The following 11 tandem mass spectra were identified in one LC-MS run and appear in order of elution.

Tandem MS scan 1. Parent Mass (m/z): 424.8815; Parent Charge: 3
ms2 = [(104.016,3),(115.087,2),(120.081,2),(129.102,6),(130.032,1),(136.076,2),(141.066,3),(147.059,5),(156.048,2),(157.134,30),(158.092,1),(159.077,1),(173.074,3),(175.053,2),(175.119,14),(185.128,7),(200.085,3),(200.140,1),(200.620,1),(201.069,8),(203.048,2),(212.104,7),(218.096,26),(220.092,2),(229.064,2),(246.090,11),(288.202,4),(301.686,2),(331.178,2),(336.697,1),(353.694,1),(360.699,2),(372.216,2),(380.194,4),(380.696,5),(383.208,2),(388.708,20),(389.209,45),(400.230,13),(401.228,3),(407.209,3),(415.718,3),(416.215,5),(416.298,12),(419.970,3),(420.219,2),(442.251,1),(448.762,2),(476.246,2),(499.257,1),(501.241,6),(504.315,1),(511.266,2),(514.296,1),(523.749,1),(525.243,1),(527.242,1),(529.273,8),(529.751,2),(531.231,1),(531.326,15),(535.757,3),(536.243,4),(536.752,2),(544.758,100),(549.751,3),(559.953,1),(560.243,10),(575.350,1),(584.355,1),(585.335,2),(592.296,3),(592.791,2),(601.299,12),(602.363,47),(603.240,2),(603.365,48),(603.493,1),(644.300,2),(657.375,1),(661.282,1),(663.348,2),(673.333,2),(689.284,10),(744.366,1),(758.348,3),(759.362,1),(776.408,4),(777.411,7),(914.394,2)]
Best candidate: ALSSRNDEPQR
Assignment confidence: almost certain
Chemical formula: C50H85N19O20
Theoretical neutral mass: 1271.6218 Da
Mass error: +0.7 ppm
Source protein: 3-oxoacyl-[acyl-carrier-protein] synthase 2 (Amuc_1327, B2UKM8)
Neutral mass: 1271.623 Da
What each peak is: 544.758 = y9++; 157.134 = a2; 175.119 = y1; 400.230 = y3; 601.299 = y10++; 529.273 = y4; 185.128 = b2; 501.241 = y8++; 536.243 = y9-NH3++; 535.757 = y9-H2O++; 758.348 = y6; 592.296 = y10-H2O++; 592.791 = y10-NH3++; 383.208 = y3-NH3; 644.300 = y5; 511.266 = y4-H2O; 744.366 = b7; 158.092 = y1-NH3; 200.620 = y3++

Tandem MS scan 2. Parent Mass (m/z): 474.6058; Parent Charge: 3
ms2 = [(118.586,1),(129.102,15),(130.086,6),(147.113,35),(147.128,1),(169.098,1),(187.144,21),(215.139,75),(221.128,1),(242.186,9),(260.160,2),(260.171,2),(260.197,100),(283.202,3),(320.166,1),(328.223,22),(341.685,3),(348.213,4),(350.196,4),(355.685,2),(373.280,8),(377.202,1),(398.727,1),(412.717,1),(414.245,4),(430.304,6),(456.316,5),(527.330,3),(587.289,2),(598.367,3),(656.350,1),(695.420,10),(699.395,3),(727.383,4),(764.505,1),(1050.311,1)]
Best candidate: RKEGNAAPAIAAPR
Assignment confidence: highly likely
Chemical formula: C60H104N22O18
Theoretical neutral mass: 1420.7899 Da
Mass error: +4.0 ppm
Source protein: Uncharacterized protein (Amuc_2123, B2UPQ4)
Neutral mass: 1420.796 Da
What each peak is: 695.420 = y7; 414.245 = b3; 727.383 = b7; 348.213 = y7++; 527.330 = y5; 598.367 = y6; 355.685 = b7-NH3++; 656.350 = b6; 320.166 = b6-NH3++

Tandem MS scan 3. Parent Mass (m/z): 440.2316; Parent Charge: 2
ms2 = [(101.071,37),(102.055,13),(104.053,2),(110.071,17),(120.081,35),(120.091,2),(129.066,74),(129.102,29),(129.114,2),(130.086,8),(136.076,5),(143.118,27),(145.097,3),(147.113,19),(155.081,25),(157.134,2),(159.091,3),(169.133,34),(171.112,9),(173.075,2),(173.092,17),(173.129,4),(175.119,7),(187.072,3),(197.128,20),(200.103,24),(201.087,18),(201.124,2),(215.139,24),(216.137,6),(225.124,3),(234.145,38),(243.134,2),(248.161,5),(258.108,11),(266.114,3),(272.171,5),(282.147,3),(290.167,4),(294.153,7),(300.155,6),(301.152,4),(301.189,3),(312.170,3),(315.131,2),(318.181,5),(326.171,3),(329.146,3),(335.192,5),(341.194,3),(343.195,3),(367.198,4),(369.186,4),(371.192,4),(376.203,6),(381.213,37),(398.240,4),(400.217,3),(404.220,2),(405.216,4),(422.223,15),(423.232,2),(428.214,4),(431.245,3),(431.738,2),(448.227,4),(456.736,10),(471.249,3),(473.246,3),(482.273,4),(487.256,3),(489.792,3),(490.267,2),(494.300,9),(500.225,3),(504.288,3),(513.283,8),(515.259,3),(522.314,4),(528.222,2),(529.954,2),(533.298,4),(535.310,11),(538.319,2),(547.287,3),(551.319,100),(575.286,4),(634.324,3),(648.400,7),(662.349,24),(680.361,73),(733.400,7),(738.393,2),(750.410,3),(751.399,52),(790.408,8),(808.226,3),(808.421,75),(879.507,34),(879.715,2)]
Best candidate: AGAEGLFSK
Assignment confidence: almost certain
Chemical formula: C39H62N10O13
Theoretical neutral mass: 878.4498 Da
Mass error: -1.3 ppm
Source protein: beta-N-acetylhexosaminidase (Amuc_1924, B2UNM1)
Neutral mass: 878.449 Da
What each peak is: 551.319 = y5; 808.421 = y8; 129.066 = b2; 680.361 = y6; 751.399 = y7; 234.145 = y2; 381.213 = y3; 101.071 = a2; 120.081 = immonium F; 129.102 = y1-H2O; 143.118 = internal GL-CO; 200.103 = b3; 662.349 = y6-H2O; 147.113 = y1; 201.087 = internal AE; 173.092 = internal AE-CO; 102.055 = immonium E; 258.108 = internal GAE; 171.112 = internal GL; 494.300 = y4; 130.086 = y1-NH3; 790.408 = y8-H2O; 300.155 = internal EGL; 376.203 = y7++; 216.137 = y2-H2O; 318.181 = internal GLF; 405.216 = internal GLFS; 371.192 = internal AEGL; 301.152 = a4; 367.198 = y7-H2O++; 282.147 = internal EGL-H2O; 329.146 = b4; 187.072 = internal EG; 315.131 = internal GAEG

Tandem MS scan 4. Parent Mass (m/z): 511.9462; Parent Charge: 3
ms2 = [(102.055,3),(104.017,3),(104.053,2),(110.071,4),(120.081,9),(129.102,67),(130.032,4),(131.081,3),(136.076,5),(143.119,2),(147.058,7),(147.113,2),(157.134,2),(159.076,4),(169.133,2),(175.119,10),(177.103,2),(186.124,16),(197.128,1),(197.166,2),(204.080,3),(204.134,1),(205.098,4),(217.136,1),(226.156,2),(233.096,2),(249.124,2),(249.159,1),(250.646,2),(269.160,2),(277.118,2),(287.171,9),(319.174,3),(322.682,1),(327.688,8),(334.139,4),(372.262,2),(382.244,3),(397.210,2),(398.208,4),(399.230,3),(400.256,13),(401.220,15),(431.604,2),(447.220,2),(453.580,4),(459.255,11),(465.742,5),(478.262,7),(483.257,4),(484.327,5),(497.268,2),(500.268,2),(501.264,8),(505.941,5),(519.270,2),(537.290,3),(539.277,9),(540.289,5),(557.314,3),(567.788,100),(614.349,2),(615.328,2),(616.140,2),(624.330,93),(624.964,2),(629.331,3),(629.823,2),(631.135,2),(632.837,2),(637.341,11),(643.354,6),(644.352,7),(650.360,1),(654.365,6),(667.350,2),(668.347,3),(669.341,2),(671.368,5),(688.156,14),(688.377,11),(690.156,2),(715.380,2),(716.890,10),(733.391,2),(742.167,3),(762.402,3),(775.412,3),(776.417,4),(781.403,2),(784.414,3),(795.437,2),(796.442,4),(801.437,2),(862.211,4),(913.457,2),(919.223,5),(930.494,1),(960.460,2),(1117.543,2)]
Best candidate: TGKIGFEFPPRER
Assignment confidence: almost certain
Chemical formula: C70H108N20O19
Theoretical neutral mass: 1532.8100 Da
Mass error: +4.4 ppm
Source protein: DNA topoisomerase (Amuc_0898, B2UQJ6)
Neutral mass: 1532.817 Da
What each peak is: 567.788 = y9++; 624.330 = y10++; 186.124 = internal GK; 401.220 = y6++; 400.256 = b4; 688.377 = y11++; 637.341 = y5-NH3; 459.255 = y11+++; 175.119 = y1; 716.890 = y12++; 287.171 = b3; 539.277 = y8++; 120.081 = immonium F; 327.688 = y5++; 478.262 = y12+++; 654.365 = y5; 505.941 = p-H2O+++; 465.742 = y7++; 540.289 = y4-NH3; 334.139 = internal GFE; 159.076 = b2; 205.098 = internal GF; 382.244 = b4-H2O; 131.081 = a2; 319.174 = y5-NH3++; 784.414 = y6-NH3; 557.314 = y4; 102.055 = immonium E; 277.118 = internal FE; 715.380 = b7-H2O; 615.328 = y10-H2O++; 733.391 = b7; 269.160 = b3-H2O; 801.437 = y6; 249.124 = internal FE-CO; 1117.543 = y9-NH3; 177.103 = internal GF-CO; 372.262 = a4; 913.457 = y7-NH3

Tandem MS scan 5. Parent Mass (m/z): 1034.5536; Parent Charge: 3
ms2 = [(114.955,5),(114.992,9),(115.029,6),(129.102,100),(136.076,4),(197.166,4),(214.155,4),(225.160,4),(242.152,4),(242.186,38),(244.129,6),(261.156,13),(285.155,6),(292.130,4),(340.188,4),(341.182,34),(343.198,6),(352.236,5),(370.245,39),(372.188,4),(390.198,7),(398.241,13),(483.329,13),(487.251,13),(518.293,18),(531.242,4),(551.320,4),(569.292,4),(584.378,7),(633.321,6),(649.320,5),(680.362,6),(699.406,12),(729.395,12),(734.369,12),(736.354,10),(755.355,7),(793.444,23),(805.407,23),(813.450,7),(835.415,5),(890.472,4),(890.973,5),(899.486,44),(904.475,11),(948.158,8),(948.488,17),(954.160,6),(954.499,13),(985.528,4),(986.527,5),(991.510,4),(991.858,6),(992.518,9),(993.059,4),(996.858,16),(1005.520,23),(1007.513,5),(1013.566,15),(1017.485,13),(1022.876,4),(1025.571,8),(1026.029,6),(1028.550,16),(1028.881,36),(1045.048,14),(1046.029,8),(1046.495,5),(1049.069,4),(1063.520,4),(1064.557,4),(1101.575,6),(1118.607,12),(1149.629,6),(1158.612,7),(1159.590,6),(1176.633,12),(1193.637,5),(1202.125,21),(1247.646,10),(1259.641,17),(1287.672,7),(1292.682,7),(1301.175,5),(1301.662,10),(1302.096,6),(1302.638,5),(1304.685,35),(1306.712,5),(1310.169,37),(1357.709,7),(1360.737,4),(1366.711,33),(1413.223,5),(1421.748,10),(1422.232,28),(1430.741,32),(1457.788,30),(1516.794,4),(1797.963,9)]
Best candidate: LKQLTDSNIYQPDKPLEITVATDKENK
Assignment confidence: almost certain
Chemical formula: C136H225N35O47
Theoretical neutral mass: 3100.6292 Da
Mass error: +3.1 ppm
Source protein: Chaperone protein HtpG (htpG, B2UP42)
Neutral mass: 3100.639 Da
What each peak is: 129.102 = y1-H2O; 899.486 = y16++; 370.245 = b3; 242.186 = b2; 1310.169 = y23++; 1028.881 = p-NH3+++; 1304.685 = b11; 341.182 = internal PDK; 1366.711 = y24++; 1430.741 = y25++; 1457.788 = y13; 1422.232 = y25-NH3++; 805.407 = y7; 793.444 = y14++; 1005.520 = y9; 1202.125 = y21++; 518.293 = y4; 1259.641 = y22++; 1028.550 = p-H2O+++; 996.858 = y26+++; 1013.566 = b9; 1045.048 = y18++; 954.499 = y17-H2O++; 483.329 = b4; 261.156 = y2; 1118.607 = y10; 729.395 = y13++; 699.406 = b6; 734.369 = y6; 1176.633 = b10; 904.475 = y8; 1301.662 = y23-NH3++; 1247.646 = y11; 1797.963 = y16; 992.518 = b17++; 1357.709 = y24-H2O++; 1158.612 = y20++; 1287.672 = b11-NH3; 390.198 = y3; 1292.682 = b23++; 584.378 = b5; 633.321 = y5; 1159.590 = b10-NH3; 680.362 = internal PDKPLE; 244.129 = y2-NH3; 343.198 = internal QLT; 954.160 = y25+++; 890.973 = y16-NH3++; 352.236 = b3-H2O; 242.152 = internal QL; 372.188 = y3-H2O; 214.155 = internal QL-CO; 1049.069 = b18++; 136.076 = immonium Y; 551.320 = internal PDKPL; 1360.737 = y12; 890.472 = y16-H2O++; 225.160 = b2-NH3; 292.130 = internal YQ; 340.188 = internal PLE

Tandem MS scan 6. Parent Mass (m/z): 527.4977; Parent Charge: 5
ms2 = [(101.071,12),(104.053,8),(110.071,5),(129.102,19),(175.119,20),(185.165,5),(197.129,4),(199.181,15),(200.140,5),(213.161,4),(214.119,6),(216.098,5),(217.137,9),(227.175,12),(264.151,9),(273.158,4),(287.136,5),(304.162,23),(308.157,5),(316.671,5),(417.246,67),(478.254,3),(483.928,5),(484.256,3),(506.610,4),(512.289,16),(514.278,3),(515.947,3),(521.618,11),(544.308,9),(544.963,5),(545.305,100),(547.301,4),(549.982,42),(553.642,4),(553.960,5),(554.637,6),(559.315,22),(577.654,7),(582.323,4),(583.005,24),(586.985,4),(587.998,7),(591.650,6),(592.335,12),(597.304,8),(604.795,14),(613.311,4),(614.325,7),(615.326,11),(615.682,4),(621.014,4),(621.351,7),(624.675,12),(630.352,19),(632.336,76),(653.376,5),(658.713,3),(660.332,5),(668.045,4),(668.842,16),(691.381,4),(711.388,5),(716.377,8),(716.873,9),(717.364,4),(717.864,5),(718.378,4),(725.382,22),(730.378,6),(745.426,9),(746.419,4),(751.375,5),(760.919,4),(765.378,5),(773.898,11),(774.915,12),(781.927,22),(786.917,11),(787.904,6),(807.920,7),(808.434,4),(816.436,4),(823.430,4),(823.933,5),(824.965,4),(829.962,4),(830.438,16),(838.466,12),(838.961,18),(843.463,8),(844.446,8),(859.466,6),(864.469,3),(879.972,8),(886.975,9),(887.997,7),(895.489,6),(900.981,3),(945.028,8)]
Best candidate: KGFNNTRFQDKILIVNLSQLER
Assignment confidence: almost certain
Chemical formula: C117H193N35O34
Theoretical neutral mass: 2632.4449 Da
Mass error: +2.7 ppm
Source protein: Large ribosomal subunit protein uL15 (rplO, B2UQM8)
Neutral mass: 2632.452 Da
What each peak is: 545.305 = y4; 632.336 = y5; 417.246 = y3; 304.162 = y2; 559.315 = b14+++; 781.927 = b13++; 725.382 = b12++; 175.119 = y1; 630.352 = b16+++; 838.961 = b14++ isotope; 668.842 = b11++; 199.181 = internal IL-CO; 604.795 = b10++; 227.175 = internal IL; 838.466 = b14++; 101.071 = immonium Q; 592.335 = b15+++; 521.618 = b13+++; 716.873 = b12-NH3++; 745.426 = y6; 264.151 = y4-H2O++; 716.377 = b12-H2O++; 945.028 = b16++; 887.997 = b15++; 614.325 = y5-H2O; 214.119 = internal VN; 859.466 = y7; 316.671 = y5++; 185.165 = internal IV-CO; 216.098 = internal NT; 308.157 = y5-NH3++; 483.928 = b12+++; 660.332 = b11-NH3++; 287.136 = y2-NH3; 273.158 = y4++; 829.962 = b14-NH3++; 668.045 = b17+++; 213.161 = internal IV

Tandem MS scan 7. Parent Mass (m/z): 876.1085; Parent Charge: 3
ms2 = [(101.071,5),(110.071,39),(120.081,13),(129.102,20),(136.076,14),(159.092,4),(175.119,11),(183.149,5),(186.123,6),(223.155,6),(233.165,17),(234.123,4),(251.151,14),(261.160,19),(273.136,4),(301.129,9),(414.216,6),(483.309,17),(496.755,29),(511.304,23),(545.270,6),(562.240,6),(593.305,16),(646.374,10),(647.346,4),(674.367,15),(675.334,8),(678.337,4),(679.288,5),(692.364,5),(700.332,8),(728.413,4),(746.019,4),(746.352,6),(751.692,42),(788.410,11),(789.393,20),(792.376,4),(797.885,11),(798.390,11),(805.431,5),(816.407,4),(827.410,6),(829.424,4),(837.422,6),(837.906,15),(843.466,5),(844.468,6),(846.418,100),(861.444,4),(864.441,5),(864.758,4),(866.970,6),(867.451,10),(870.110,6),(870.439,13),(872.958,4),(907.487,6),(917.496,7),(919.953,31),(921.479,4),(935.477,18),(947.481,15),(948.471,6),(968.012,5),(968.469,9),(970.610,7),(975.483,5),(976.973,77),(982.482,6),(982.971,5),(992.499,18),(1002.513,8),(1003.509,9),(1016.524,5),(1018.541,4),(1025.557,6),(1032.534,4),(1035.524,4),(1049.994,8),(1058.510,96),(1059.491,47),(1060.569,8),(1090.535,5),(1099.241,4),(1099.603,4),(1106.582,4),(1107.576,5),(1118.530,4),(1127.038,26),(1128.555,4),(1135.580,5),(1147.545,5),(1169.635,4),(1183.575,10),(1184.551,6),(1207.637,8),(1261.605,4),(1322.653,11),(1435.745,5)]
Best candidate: FILHYNFPPFSVGDTGRFGGQNR
Assignment confidence: highly likely
Chemical formula: C122H172N34O32
Theoretical neutral mass: 2625.2877 Da
Mass error: +6.1 ppm
Source protein: Polyribonucleotide nucleotidyltransferase (pnp, B2UNA9)
Neutral mass: 2625.304 Da
What each peak is: 846.418 = y16++; 1058.510 = y19++; 976.973 = y18++; 751.692 = y20+++; 110.071 = immonium H; 919.953 = y17++; 496.755 = y9++; 1127.038 = y20++; 511.304 = b4; 261.160 = b2; 992.499 = y9; 935.477 = b7; 233.165 = a2; 483.309 = a4; 674.367 = b5; 837.906 = y16-NH3++; 251.151 = internal LH; 136.076 = immonium Y; 870.439 = p-NH3+++; 120.081 = immonium F; 798.390 = y15++ isotope; 788.410 = b6; 797.885 = y15++; 175.119 = y1; 1183.575 = y21++; 646.374 = a5; 968.469 = y18-NH3++; 301.129 = internal HY; 1049.994 = y19-NH3++; 223.155 = internal LH-CO; 545.270 = y10-H2O++; 907.487 = a7; 870.110 = p-H2O+++; 414.216 = internal LHY; 562.240 = internal HYNF; 975.483 = y9-NH3; 101.071 = immonium Q; 273.136 = internal HY-CO; 1118.530 = y20-NH3++; 678.337 = y6; 1032.534 = b8

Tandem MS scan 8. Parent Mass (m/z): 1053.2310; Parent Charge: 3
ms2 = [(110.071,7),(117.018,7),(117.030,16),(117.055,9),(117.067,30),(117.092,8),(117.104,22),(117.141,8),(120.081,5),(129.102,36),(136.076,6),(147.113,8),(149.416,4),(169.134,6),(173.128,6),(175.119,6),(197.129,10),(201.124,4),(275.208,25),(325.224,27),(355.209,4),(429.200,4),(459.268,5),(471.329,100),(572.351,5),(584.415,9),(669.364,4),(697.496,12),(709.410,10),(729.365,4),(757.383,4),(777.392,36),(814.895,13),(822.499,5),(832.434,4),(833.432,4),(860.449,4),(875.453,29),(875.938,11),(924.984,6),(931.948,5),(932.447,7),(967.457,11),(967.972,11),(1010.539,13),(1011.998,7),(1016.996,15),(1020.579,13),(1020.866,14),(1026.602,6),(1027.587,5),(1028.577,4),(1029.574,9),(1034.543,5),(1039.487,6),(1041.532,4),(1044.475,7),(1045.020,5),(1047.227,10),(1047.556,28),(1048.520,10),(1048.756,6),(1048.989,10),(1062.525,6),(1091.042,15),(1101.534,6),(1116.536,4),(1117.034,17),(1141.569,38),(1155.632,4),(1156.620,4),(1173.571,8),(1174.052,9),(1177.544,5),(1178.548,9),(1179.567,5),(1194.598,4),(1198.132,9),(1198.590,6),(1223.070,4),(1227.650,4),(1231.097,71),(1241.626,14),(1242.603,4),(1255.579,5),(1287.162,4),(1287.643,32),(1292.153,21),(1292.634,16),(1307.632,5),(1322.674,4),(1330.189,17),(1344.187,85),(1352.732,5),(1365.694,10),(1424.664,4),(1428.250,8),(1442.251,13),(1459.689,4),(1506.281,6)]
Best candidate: YFRFSALSEAQGRDYAAVAELDIIPVKK
Assignment confidence: highly likely
Chemical formula: C145H225N37O42
Theoretical neutral mass: 3156.6608 Da
Mass error: +3.3 ppm
Source protein: beta-galactosidase (Amuc_0824, B2UQC2)
Neutral mass: 3156.671 Da
What each peak is: 471.329 = y4; 1344.187 = b24++; 1231.097 = b22++; 129.102 = y1-H2O; 1287.643 = b23++; 1047.556 = p-NH3+++; 325.224 = internal PVK; 275.208 = y2; 1117.034 = b20++; 1016.996 = b18++; 1442.251 = b26++; 814.895 = b14++; 1020.579 = y19-NH3++; 697.496 = y6; 967.457 = b17++; 197.129 = internal PV; 1047.227 = p-H2O+++; 584.415 = y5; 1173.571 = b21++; 147.113 = y1; 932.447 = b16++ isotope; 1101.534 = b9; 173.128 = internal LS-CO; 136.076 = immonium Y; 1506.281 = b27++; 169.134 = internal PV-CO; 120.081 = immonium F; 931.948 = b16++; 201.124 = internal LS; 429.200 = internal AELD; 757.383 = b13++
Further peaks fit a co-eluting peptide: RSPQSLYSEEIATMEGGHEELYNQNDAEGFIHLNGLR (4+, m/z 1052.00): 175.119 = y1; 459.268 = y4; 572.351 = y5; 669.364 = b6; 709.410 = y6; 822.499 = y7; 832.434 = b7; 1155.632 = y10; 1177.544 = b10

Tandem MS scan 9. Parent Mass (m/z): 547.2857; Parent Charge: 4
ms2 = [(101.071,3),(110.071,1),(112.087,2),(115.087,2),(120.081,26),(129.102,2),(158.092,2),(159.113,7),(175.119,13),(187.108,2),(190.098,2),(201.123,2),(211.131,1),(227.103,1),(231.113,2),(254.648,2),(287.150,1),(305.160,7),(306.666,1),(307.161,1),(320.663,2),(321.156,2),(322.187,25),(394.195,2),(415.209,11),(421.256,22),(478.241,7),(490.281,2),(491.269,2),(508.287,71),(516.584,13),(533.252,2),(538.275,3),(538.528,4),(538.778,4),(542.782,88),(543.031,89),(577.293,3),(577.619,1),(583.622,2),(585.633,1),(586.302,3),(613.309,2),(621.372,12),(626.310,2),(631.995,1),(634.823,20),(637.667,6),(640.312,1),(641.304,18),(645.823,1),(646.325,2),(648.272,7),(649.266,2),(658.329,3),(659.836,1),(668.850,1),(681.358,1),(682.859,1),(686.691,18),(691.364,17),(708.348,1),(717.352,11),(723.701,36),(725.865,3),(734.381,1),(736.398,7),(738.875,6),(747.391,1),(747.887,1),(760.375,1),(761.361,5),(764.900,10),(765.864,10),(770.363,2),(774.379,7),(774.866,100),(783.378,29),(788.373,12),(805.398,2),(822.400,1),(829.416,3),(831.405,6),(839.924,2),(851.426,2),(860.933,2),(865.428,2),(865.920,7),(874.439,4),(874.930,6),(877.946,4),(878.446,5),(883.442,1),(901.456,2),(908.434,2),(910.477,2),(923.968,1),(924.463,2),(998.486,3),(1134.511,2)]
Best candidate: QFRPEFLNRFDDISVFR
Assignment confidence: almost certain
Chemical formula: C101H148N28O27
Theoretical neutral mass: 2185.1069 Da
Mass error: +3.1 ppm
Source protein: ATPase AAA-2 domain protein (Amuc_0059, B2ULB6)
Neutral mass: 2185.114 Da
What each peak is: 774.866 = b12-NH3++; 543.031 = p-NH3++++; 542.782 = p-H2O++++; 508.287 = y4; 783.378 = b12++; 120.081 = immonium F; 322.187 = y2; 421.256 = y3; 634.823 = y10++; 641.304 = b5-NH3; 686.691 = y16+++; 691.364 = y11++; 175.119 = y1; 788.373 = b6-NH3; 621.372 = y5; 717.352 = b11-NH3++; 415.209 = b3-NH3; 764.900 = y12++; 736.398 = y6; 305.160 = y2-NH3; 159.113 = internal SV-CO; 774.379 = b12-H2O++; 831.405 = b13-NH3++; 637.667 = y15+++; 874.930 = b14-NH3++; 878.446 = y14++ isotope; 877.946 = y14++; 874.439 = b14-H2O++; 658.329 = b5; 101.071 = a1; 586.302 = b9-NH3++; 998.486 = y8; 725.865 = b11++; 829.416 = y13++; 187.108 = internal SV; 626.310 = y10-NH3++; 851.426 = y7; 158.092 = y1-NH3; 320.663 = b5-H2O++; 805.398 = b6; 924.463 = b15-NH3++; 490.281 = y4-H2O; 321.156 = b5-NH3++; 901.456 = b7-NH3; 839.924 = b13++; 201.123 = internal IS; 254.648 = y4++; 112.087 = immonium R-NH3; 394.195 = b6-H2O++; 585.633 = y14+++; 923.968 = b15-H2O++; 211.131 = y3++; 883.442 = b14++; 227.103 = internal PE; 659.836 = b10-NH3++

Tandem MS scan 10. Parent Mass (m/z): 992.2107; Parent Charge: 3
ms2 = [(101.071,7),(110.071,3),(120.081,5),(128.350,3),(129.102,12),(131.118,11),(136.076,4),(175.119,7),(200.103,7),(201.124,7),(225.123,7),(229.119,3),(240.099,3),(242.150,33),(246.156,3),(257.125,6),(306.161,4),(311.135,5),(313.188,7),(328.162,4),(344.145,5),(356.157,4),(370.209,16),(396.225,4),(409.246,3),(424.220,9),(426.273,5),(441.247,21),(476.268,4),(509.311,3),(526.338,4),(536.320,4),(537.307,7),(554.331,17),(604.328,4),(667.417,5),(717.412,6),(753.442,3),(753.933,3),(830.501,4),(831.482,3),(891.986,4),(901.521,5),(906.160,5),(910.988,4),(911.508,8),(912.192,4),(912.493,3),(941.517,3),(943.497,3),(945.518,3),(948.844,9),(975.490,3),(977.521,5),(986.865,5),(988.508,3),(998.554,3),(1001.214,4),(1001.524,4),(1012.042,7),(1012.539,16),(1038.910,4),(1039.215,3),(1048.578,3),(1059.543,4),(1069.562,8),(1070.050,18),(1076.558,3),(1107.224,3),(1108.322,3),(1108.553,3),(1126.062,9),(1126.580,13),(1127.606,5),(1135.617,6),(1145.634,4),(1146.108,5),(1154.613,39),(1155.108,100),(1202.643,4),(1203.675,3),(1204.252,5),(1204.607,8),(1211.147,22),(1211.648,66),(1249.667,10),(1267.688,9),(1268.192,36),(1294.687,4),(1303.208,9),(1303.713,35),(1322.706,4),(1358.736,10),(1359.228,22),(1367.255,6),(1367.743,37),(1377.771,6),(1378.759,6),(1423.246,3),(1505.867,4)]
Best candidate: IQQALLGLDSDESVKKNSFAILQGLMR
Assignment confidence: almost certain
Chemical formula: C130H220N36O41S
Theoretical neutral mass: 2973.5957 Da
Mass error: +4.9 ppm
Source protein: Non-specific serine/threonine protein kinase (Amuc_1769, B2UMN1)
Neutral mass: 2973.610 Da
What each peak is: 1154.613 = b11; 242.150 = b2; 1359.228 = y25-NH3++ isotope; 1211.147 = y22++; 441.247 = b4; 554.331 = b5; 1012.539 = y18++ isotope; 370.209 = b3; 1249.667 = y11; 1358.736 = y25-NH3++; 424.220 = b4-NH3; 1267.688 = y23++; 1303.208 = y24++; 1069.562 = y19++; 313.188 = internal QAL; 1012.042 = y18++; 101.071 = immonium Q; 175.119 = y1; 225.123 = b2-NH3; 537.307 = b5-NH3; 717.412 = y6; 1377.771 = y12; 1367.255 = y25++; 1135.617 = y10; 120.081 = immonium F; 667.417 = b6; 426.273 = internal QALL; 1146.108 = y21-NH3++; 901.521 = y8; 1505.867 = y13; 526.338 = a5; 604.328 = y5; 1294.687 = y24-NH3++; 1202.643 = y22-NH3++; 306.161 = y2; 830.501 = y7; 476.268 = y4; 328.162 = internal QQA; 536.320 = b5-H2O; 753.442 = y13++

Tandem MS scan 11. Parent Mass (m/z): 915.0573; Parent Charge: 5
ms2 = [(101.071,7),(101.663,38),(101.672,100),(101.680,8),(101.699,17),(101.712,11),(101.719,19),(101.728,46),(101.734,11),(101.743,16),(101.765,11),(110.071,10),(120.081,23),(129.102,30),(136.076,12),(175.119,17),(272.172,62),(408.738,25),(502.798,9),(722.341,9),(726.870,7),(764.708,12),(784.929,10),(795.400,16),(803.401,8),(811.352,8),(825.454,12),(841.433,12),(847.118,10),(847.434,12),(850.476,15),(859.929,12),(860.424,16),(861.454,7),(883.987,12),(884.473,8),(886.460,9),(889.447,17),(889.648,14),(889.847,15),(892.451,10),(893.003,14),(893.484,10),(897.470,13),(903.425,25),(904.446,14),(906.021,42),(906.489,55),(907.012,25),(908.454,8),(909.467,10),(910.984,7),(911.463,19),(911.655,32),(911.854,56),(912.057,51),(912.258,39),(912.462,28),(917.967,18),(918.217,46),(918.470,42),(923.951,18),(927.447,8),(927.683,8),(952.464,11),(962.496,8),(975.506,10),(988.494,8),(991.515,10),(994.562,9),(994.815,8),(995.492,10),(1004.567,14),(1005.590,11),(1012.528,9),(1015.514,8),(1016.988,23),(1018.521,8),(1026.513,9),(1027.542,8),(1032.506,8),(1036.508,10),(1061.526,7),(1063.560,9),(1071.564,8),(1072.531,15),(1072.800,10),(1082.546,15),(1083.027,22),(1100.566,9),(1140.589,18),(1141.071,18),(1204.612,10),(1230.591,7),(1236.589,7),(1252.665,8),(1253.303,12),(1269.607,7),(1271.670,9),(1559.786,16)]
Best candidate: ERPEYLDHMERQIILGAIDKMWQEHLYNMDSLREGVR
Assignment confidence: highly likely
Chemical formula: C199H312N58O60S3
Theoretical neutral mass: 4570.2308 Da
Mass error: +4.2 ppm
Source protein: Protein translocase subunit SecA (secA, B2UPV6)
Neutral mass: 4570.250 Da
What each peak is: 911.854 = p-NH3^5 isotope; 912.057 = p-NH3^5 2nd isotope; 912.258 = p-NH3^5 3rd isotope; 911.655 = p-NH3^5; 903.425 = b7; 408.738 = y7++; 1016.988 = y16++; 911.463 = p-H2O^5; 923.951 = y15++; 1140.589 = b19++; 175.119 = y1; 860.424 = y14++ isotope; 795.400 = y13++; 764.708 = y18+++; 136.076 = immonium Y; 859.929 = y14++; 110.071 = immonium H; 1204.612 = b20++; 1026.513 = b17++; 962.496 = b15++; 994.815 = b24+++; 101.071 = immonium Q; 726.870 = y12++

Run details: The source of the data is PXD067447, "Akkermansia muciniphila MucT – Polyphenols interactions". The sample was obtained from Akkermansia muciniphila ATCC BAA-835. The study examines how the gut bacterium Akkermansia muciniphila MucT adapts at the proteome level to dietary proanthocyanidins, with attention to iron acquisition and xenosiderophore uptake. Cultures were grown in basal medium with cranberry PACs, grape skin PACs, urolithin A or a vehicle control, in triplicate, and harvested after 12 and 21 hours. Sample conditions: strain: MucT (ATCC BAA-835); material: cells; medium: basal medium; treatment: vehicle control; time: 12 h. Protein digestion was performed with trypsin. Mass spectrometer: Orbitrap Exploris 480. Fragmentation method: HCD.